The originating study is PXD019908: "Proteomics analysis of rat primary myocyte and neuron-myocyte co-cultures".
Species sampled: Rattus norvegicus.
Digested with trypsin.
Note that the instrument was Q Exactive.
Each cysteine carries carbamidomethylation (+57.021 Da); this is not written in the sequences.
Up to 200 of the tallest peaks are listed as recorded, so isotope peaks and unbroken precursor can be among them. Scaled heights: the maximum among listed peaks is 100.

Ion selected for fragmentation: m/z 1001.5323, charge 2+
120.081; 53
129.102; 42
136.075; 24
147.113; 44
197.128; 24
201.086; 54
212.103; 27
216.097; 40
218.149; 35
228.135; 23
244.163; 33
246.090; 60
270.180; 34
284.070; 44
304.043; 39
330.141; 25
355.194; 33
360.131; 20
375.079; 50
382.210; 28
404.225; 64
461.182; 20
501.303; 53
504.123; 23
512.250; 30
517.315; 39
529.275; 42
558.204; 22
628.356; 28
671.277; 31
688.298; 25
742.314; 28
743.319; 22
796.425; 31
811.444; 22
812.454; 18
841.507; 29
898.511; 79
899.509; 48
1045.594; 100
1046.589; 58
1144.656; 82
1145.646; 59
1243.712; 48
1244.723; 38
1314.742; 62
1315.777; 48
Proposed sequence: MNNTNLAVVFGPNLLWAK, 0.99
Modified residues: none
Theoretical neutral mass: 2001.0506 Da
Error: -0.3 ppm
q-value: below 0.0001
Species: Rattus norvegicus
Order taken from the database: M1-N2, N5-L6, P12-L14
Fragment assignments: 1045.594: y9, 1144.656: y10, 898.511: y8, 404.225: y3, 1314.742: y12, 246.090: b2, 1046.589: y9 isotope, 120.081: imm. F, 1243.712: y11, 899.509: y8 isotope, 147.113: y1, 129.102: y1-H2O, 216.097: internal-NT, 517.315: y4, 1244.723: y11 isotope, 218.149: y2, 270.180: internal-AVV, 671.277: b6-NH3, 841.507: y7, 742.314: b7-NH3, 382.210: internal-GPNL, 212.103: internal-PN, 330.141: internal-NNT, 688.298: b6, 228.135: internal-NL, 743.319: b7-NH3 isotope, 558.204: b5-NH3, 461.182: b4, 360.131: b3